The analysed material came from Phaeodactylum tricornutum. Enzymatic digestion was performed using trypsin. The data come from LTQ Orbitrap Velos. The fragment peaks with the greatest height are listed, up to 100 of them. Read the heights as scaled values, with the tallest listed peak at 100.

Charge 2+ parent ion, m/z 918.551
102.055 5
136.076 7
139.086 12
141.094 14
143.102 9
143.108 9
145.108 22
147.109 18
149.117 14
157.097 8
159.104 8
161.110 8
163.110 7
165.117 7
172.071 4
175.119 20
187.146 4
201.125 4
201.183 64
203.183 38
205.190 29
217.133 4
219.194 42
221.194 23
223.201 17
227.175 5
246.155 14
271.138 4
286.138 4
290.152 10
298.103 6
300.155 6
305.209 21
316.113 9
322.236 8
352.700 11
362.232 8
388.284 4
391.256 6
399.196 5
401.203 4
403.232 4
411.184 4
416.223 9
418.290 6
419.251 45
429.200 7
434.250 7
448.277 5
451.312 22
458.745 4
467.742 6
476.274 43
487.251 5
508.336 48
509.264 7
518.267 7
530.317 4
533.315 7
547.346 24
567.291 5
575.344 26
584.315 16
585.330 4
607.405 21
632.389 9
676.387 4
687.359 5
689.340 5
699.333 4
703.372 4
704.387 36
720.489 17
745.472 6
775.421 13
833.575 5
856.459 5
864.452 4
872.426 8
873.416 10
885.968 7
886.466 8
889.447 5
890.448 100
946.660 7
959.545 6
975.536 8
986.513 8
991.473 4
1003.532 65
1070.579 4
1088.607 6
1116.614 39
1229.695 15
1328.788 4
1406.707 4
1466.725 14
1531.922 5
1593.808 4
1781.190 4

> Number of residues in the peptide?
Length: 12 residues.

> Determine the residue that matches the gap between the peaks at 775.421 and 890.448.
The interval measures 115.027 and matches aspartate (D), residue mass 115.027.

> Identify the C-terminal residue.
That is lysine (K).

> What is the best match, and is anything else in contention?
(+304.21)-NGVEADLILVGK(+304.21)
Reliability: 0.99

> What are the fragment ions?
451.312 [y1], 508.336 [y2], 607.405 [y3], 720.489 [y4], 833.575 [y5], 946.660 [y6], 419.251 [b1], 476.274 [b2], 575.344 [b3], 704.387 [b4], 775.421 [b5], 890.448 [b6], 1003.532 [b7], 1116.614 [b8], 1229.695 [b9], 687.359 [b4-NH3], 872.426 [b6-H2O], 873.416 [b6-NH3], 986.513 [b7-NH3], 391.256 [a1], 448.277 [a2], 547.346 [a3], 676.387 [a4], 975.536 [a7], 157.097 [internal GV], 227.175 [internal LI], 286.138 [internal GVE], 298.103 [internal EAD-H2O], 300.155 [internal VEA], 316.113 [internal EAD], 102.055 [Imm-E], 305.209 [whole tag]

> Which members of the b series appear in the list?
b1, b2, b3, b4, b5, b6, b7, b8 and b9.